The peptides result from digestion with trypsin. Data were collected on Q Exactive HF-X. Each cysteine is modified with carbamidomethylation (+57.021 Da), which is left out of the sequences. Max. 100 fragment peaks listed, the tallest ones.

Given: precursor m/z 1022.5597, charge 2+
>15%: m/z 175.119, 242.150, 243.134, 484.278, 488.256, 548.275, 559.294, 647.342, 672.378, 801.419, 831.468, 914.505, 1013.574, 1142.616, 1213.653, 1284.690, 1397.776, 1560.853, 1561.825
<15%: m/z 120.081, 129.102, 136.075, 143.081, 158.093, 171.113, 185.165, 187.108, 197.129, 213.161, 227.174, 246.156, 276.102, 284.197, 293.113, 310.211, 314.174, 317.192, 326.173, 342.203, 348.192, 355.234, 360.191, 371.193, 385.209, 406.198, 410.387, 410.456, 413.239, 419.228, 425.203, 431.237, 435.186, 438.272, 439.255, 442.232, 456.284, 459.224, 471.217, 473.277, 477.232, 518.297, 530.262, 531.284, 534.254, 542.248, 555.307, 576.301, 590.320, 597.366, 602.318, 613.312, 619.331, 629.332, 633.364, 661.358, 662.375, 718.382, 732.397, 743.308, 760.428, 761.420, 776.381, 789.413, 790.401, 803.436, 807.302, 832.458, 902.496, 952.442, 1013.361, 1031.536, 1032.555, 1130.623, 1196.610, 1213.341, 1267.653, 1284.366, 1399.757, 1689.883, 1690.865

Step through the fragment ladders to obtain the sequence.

The precursor at m/z 1022.5597, charge 2+, has a neutral mass of 2043.105 Da.

Starting from water plus a proton (19.018), the y series reads from the C-terminus:
y1 175.119: +156.101 = R
y2 246.156: +71.037 = A
y3 317.192: +71.036 = A
y4 431.237: +114.045 = N
y5 488.256: +57.019 = G
y6 559.294: +71.038 = A
y7 672.378: +113.084 = L/I
y8 801.419: +129.041 = E
y9 914.505: +113.086 = L/I
y10 1013.574: +99.069 = V
y11 1142.616: +129.042 = E
y12 1213.653: +71.037 = A
y13 1284.690: +71.037 = A
y14 1397.776: +113.086 = L/I
y15 1560.853: +163.077 = Y
y16 1689.883: +129.030 = E
Delta (MH+ - last y): 354.23 = a gap of unknown composition

b ions read from the N-terminal end; the starting point is a proton (1.007):
b2 143.081: +142.074 = maybe A + A
b3 242.150: +99.069 = V
b4 355.234: +113.084 = L/I
b5 484.278: +129.044 = E
b6 647.342: +163.064 = Y
b7 760.428: +113.086 = L/I
b8 831.468: +71.040 = A
b9 902.496: +71.028 = A
b10 1031.536: +129.040 = E
b11 1130.623: +99.087 = V

From these steps alone: (142.074 Da)VLEYLAAEVLELAGNAAR. Leu and Ile weigh the same, so both are written L.

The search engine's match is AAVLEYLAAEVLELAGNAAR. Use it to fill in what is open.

142.074 Da is AA, whose residues add up to 142.074.
Whole peptide: calculated 2043.100 Da, measured 2043.105.

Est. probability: 99%
Peak annotations: {"136.075": "Imm-Y", "143.081": "b(2)", "158.093": "y(1)-NH3", "171.113": "internal AV", "175.119": "y(1)", "185.165": "internal VL-CO", "213.161": "internal VL", "242.150": "b(3)", "243.134": "internal LE", "246.156": "y(2)", "284.197": "internal AVL", "293.113": "internal EY", "317.192": "y(3)", "342.203": "internal VLE", "348.192": "internal YLA", "355.234": "b(4)", "371.193": "internal AAEV", "385.209": "internal LAAE", "406.198": "internal LEY", "413.239": "internal AVLE", "419.228": "internal YLAA", "431.237": "y(4)", "456.284": "a(5)", "477.232": "internal EYLA", "484.278": "b(5)", "488.256": "y(5)", "559.294": "y(6)", "629.332": "b(6)-H2O", "647.342": "b(6)", "672.378": "y(7)", "760.428": "b(7)", "801.419": "y(8)", "831.468": "b(8)", "902.496": "b(9)", "914.505": "y(9)", "1013.574": "y(10)", "1031.536": "b(10)", "1130.623": "b(11)", "1142.616": "y(11)", "1213.653": "y(12)", "1267.653": "y(13)-NH3", "1284.690": "y(13)", "1397.776": "y(14)", "1560.853": "y(15)", "1689.883": "y(16)"}